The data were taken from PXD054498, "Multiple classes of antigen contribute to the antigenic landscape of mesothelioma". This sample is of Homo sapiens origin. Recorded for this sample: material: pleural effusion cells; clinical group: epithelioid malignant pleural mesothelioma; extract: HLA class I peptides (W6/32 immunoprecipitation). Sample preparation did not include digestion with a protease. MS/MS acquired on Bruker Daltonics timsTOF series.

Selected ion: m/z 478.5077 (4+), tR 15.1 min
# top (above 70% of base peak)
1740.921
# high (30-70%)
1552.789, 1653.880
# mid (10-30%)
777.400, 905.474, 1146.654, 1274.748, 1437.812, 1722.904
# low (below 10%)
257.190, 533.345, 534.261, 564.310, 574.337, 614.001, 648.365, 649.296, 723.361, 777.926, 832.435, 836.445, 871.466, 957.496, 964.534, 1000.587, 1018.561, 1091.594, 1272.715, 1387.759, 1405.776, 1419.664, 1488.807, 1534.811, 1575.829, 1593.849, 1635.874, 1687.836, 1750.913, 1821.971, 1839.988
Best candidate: AVSTDYKKLKKDRPDF
ID confidence: firm, 99%
Monoisotopic mass: 1910.0262 Da
Mass error: -12.8 ppm
Cleavages seen: 10 of 15
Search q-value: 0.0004
What each peak is: {"533.345": "int. YKKL", "534.261": "y4", "614.001": "y15 3+", "649.296": "y5", "905.474": "y7", "1018.561": "y8", "1146.654": "y9", "1274.748": "y10", "1437.812": "y11", "1534.811": "y12-H2O", "1635.874": "y13-H2O", "1653.880": "y13", "1722.904": "y14-H2O", "1740.921": "y14", "1821.971": "y15-H2O", "1839.988": "y15"}